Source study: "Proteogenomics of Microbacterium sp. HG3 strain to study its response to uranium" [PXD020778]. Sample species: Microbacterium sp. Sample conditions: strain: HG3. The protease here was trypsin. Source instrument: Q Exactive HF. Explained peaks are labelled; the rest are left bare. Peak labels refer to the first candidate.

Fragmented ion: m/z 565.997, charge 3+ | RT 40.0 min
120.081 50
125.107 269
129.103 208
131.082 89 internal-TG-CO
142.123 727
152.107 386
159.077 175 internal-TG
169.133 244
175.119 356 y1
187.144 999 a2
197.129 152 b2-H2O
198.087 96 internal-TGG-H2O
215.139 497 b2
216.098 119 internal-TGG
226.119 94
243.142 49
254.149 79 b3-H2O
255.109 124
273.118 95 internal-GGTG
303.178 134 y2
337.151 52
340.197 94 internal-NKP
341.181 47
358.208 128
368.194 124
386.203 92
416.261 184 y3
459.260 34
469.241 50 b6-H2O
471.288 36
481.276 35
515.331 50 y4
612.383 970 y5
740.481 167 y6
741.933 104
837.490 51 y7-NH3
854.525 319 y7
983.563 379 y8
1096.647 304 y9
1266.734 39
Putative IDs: {"LTGGTGLLENKPVLQR": "99%"}
Mods: none; Explained intensity: 65%; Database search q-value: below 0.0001